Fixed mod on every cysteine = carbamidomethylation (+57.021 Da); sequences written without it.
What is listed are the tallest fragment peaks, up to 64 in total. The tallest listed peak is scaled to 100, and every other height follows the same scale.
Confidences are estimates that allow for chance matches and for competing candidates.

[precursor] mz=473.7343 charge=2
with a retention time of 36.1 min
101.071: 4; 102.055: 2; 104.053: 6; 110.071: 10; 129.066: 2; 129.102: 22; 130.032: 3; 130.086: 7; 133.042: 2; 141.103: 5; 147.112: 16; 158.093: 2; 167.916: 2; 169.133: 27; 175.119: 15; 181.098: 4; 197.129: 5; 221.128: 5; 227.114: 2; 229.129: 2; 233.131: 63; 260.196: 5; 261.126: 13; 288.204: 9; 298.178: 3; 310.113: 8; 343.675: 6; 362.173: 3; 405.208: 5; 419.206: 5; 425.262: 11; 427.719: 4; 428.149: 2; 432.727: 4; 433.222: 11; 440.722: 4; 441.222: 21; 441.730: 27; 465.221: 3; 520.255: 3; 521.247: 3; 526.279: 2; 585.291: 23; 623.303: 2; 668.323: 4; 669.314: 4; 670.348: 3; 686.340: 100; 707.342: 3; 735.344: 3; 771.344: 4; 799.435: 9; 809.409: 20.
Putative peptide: M(+15.99)ITCHLR
Reliability: confident
Mods: oxidation on M1; Theoretical neutral mass: 945.4524 Da; Precursor error: +1.7 ppm; Share of listed intensity explained: 55%; Bond coverage: 6 of 6; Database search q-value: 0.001
Fragment ions:
- 104.053: immonium M
- 110.071: immonium H
- 133.042: immonium C(cam)
- 158.093: y1-NH3
- 175.119: y1
- 197.129: b2-CH4SO
- 233.131: a2
- 261.126: b2
- 288.204: y2
- 298.178: b3-CH4SO
- 343.675: y5 2+
- 362.173: b3
- 425.262: y3
- 465.221: prec-NH3 2+
- 585.291: y4
- 668.323: y5-H2O
- 669.314: y5-NH3
- 686.340: y5
- 799.435: y6

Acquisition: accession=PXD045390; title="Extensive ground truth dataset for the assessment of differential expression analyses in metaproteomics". The sample was digested using trypsin. MS2 spectra: HCD, acquired on Orbitrap Exploris 480.